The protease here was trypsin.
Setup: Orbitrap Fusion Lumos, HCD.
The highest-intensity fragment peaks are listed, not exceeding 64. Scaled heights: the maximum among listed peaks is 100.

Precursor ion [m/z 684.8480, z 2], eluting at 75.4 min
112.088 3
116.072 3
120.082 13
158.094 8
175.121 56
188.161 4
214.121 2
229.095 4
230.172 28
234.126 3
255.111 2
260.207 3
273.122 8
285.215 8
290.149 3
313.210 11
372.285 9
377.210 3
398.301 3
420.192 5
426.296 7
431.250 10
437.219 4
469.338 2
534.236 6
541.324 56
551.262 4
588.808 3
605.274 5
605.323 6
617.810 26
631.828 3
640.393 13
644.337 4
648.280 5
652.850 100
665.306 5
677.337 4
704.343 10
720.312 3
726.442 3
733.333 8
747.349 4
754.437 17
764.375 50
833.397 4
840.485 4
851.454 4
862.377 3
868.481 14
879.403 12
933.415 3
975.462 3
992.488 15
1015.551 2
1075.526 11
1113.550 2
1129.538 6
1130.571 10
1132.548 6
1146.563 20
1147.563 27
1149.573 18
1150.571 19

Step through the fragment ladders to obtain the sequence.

Precursor record: m/z 684.8480 | charge 2+ | neutral mass 1367.681 Da.

Stepping through the y ions from the C-terminus, beginning from water plus a proton (19.018):
y1 175.121: +156.103 = R
y2 290.149: +115.028 = D
y3 437.219: +147.070 = F
y4 551.262: +114.043 = N
y5 665.306: +114.044 = N
y6 764.375: +99.069 = V
y7 879.403: +115.028 = D
y8 992.488: +113.085 = L/I
Gap from the last y ion to MH+: 376.20 = M(+15.99) with the terminal +229.16

Starting from a proton (1.007), the b series reads from the N-terminus:
b1 377.210: +376.203 = M(+15.99) with the terminal +229.16
b3 605.323: +228.113 = possibly D + L/I, or E + V, or M + P (order not shown)

Sequence matched: [TMT6plex]-M[Oxidation]LDVNNFDR (theoretical mass 1367.671 Da). Caveat: nothing in these steps tells L from I.

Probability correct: 99%
Peak identities:
112.09,imm R-NH3
120.08,imm F
158.09,y1-NH3
175.12,y1
230.17,tag ion
273.12,y2-NH3
290.15,y2
377.21,b1
420.19,y3-NH3
426.30,b2-CH4SO
437.22,y3
534.24,y4-NH3
541.32,b3-CH4SO
551.26,y4
605.32,b3
640.39,b4-CH4SO
648.28,y5-NH3
652.85,precursor-CH4SO++
665.31,y5
747.35,y6-NH3
754.44,b5-CH4SO
764.38,y6
862.38,y7-NH3
868.48,b6-CH4SO
879.40,y7
975.46,y8-NH3
992.49,y8
1015.55,b7-CH4SO
1130.57,b8-CH4SO